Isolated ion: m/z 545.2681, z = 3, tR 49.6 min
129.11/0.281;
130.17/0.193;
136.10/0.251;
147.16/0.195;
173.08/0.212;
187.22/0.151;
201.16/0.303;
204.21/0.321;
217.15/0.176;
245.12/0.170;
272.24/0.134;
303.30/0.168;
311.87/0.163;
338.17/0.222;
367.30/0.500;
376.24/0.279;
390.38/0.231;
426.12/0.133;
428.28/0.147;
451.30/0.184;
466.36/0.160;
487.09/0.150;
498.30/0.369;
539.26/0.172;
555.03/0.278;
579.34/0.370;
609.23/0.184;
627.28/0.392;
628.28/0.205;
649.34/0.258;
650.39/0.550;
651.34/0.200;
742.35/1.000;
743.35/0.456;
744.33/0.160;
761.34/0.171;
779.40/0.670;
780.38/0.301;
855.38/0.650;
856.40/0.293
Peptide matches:
  LSHLQAELDEMYGK (prob. 0.99)
Mods: none | Formula: C71H112N18O24S | Error: +0.4 ppm | Bonds covered: 12 of 13 | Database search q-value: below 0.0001 | Precursor neutral mass: 1632.782 Da
Ion assignments: y1 = 147.16 | y2 = 204.21 | y3 = 367.30 | y4 = 498.30 | y5 = 627.28 | y6 = 742.35 | y7 = 855.38 | y7^2+ = 428.28 | b2 = 201.16 | b3 = 338.17 | b4 = 451.30 | b5 = 579.34 | b6 = 650.39 | b7 = 779.40 | b7^2+ = 390.38 | y1-H2O = 129.11 | y2-NH3 = 187.22 | y5-H2O = 609.23 | a2 = 173.08 | y13^2+ or b7-H2O = 761.34 | parent-H2O^3+ = 539.26 | imm Y = 136.10 | y5 13C = 628.28 | b6 13C = 651.34 | y6 13C = 743.35 | b7 13C = 780.38 | y7 13C = 856.40

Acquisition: organism=Mus musculus. Sample conditions: strain: Swiss; material: brain synaptic membrane fraction; time: postnatal day 15. Digestion was done with trypsin. Setup: Orbitrap Fusion, HCD. Fragments were measured at unit resolution, so match them within 0.5 m/z.